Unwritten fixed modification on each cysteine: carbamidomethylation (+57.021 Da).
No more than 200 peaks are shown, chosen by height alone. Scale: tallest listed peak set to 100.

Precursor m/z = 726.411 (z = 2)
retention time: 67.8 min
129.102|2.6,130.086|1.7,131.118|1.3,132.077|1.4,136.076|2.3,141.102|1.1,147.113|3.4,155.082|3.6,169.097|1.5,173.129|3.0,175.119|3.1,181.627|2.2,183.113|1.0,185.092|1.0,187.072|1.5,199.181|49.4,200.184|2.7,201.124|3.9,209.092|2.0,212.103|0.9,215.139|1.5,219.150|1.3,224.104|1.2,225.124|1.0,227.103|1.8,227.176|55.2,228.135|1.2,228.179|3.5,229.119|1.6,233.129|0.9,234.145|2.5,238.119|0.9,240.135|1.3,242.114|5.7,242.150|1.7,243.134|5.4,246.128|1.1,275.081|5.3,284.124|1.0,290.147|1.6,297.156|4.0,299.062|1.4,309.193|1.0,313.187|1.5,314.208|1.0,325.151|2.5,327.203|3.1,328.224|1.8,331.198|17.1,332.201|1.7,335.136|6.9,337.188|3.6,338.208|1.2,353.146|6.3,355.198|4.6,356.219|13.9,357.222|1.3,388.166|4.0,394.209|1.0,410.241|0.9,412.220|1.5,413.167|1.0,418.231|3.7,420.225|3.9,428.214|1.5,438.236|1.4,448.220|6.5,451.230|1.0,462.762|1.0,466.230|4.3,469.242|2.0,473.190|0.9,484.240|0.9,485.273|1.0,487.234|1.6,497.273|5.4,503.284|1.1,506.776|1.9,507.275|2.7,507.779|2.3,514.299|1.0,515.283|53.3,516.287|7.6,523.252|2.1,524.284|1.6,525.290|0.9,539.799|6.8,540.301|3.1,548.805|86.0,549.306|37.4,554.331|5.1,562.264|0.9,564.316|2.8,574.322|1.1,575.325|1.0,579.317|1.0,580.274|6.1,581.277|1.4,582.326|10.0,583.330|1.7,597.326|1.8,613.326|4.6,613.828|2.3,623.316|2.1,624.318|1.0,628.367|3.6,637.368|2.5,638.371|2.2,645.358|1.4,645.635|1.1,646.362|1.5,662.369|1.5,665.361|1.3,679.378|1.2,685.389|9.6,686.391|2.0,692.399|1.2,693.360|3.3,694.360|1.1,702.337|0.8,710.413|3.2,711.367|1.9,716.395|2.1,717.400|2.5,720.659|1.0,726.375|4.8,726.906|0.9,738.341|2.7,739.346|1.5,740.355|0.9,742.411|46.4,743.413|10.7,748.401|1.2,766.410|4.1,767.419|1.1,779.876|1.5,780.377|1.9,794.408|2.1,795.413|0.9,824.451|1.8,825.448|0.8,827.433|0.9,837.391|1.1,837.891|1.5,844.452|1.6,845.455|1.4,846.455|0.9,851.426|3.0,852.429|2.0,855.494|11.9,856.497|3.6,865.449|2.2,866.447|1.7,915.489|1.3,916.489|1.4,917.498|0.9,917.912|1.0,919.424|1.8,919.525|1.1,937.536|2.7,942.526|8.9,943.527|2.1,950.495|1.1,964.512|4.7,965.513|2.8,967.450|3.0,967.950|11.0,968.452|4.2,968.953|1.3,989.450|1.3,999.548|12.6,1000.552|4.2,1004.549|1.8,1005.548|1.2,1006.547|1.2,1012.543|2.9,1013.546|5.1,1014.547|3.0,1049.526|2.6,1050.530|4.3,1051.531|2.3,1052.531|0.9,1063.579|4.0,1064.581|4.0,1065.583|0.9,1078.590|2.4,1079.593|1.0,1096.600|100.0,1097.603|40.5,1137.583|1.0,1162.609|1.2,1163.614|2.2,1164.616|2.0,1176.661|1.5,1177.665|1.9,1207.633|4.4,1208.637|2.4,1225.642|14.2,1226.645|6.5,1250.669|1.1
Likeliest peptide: LLEPGSLGGIPSPSK (0.99)
Mods: none | Theoretical neutral mass: 1450.8031 Da | Cleavages seen: 13 of 14 | Source protein: Mitochondrial import inner membrane translocase subunit TIM22 (Timm22, G3HTH2) | Position in protein: 41-55 | Neutral mass: 1450.807 Da | Residues the ladder does not order: none
Marked peaks:
ion	m/z
y12	1096.600
y12^2+	548.805
b2	227.176
y5	515.283
a2	199.181
y8	742.411
y12 M+1	1097.603
y12^2+ M+1	549.306
y3	331.198
y13	1225.642
b3	356.219
y11	999.548
y9	855.494
y8 M+1	743.413
y7	685.389
y10	942.526
y5 M+1	516.287
y12-H2O^2+	539.799
y13 M+1	1226.645
internal-PGS	242.114
internal-LE	243.134
y5-H2O	497.273
internal-PGSL	355.198
y13^2+	613.326
y13-H2O	1207.633
y11 M+1	1000.552
internal-SL	201.124
y4	418.231
y6	628.367
y9 M+1	856.497
internal-PG	155.082
b2 M+1	228.179
y1	147.113
b7	710.413
y12-H2O^2+ M+1	540.301
internal-SL-CO	173.129
a2 M+1	200.184
b10	937.536
y1-H2O	129.102
y2	234.145
parent-H2O^2+	717.400
y13-H2O M+1	1208.637
y12-H2O	1078.590
y13^2+ M+1	613.828
y10 M+1	943.527
internal-EP-H2O	209.092
y7 M+1	686.391
internal-PGSLGG	469.242
b6	597.326
a3	328.224
b9	824.451
internal-EP	227.103
y3 M+1	332.201
y1-NH3	130.086
internal-LE-CO	215.139
y3-H2O	313.187
internal-PGSLG	412.220
b3 M+1	357.222
internal-PGS-H2O	224.104
b3-H2O	338.208
b7-H2O	692.399
internal-LGG	228.135
b10-H2O	919.525
y12-H2O M+1	1079.593
b6-H2O	579.317
internal-PS	185.092
internal-SL-H2O	183.113
internal-LE-H2O	225.124
y10-H2O^2+	462.762
internal-EPG	284.124
b9 M+1	825.448

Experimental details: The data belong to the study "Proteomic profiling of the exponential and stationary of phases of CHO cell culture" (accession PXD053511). In terms of species, the sample is from Cricetulus griseus. A non-antibody-producing CHO-K1GS cell line was grown in shake flasks to compare the proteome of exponential and stationary growth phases. Cells were harvested at 96 h (exponential, n = 4 flasks) and at 168 h (stationary, n = 4 flasks) after seeding. Proteolysis was carried out with trypsin. Instrument: Orbitrap Eclipse (fragmentation by HCD).